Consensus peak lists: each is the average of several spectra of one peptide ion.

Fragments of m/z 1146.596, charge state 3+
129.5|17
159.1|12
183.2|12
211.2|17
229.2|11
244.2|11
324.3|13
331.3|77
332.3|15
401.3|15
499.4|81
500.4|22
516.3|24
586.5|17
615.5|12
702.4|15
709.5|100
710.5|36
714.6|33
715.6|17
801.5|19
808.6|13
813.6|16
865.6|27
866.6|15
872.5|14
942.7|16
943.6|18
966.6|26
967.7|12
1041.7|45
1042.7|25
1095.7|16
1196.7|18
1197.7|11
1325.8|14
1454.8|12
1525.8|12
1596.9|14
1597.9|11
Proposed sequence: VEVKPILYVPSTDDWVAAEETETGVPLPAPSK (0.90)
Modifications: none
Chemical formula: C157H245N35O51
Intensity explained: 71%
Bond coverage: 15 of 31
Order not shown by the fragments: V1-E2, V3-Y8, P10-V16, P26-L27, P28-A29, P30-K32
Assignments:
159.1 → imm(W)
211.2 → b2-H2O
229.2 → b2
331.3 → y3
499.4 → y5
500.4 → y5 iso1
709.5 → y7
710.5 → y7 iso1
808.6 → y8
865.6 → y9
866.6 → y9 iso1
942.7 → b8
966.6 → y10
967.7 → y10 iso1
1041.7 → b9
1042.7 → b9 iso1
1095.7 → y11
1196.7 → y12
1197.7 → y12 iso1
1325.8 → y13
1454.8 → y14
1525.8 → y15
1596.9 → y16
1597.9 → y16 iso1

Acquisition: Material from Zea mays was analysed. Spectra were acquired by HCD fragmentation. Fragment tolerance: 0.5 m/z.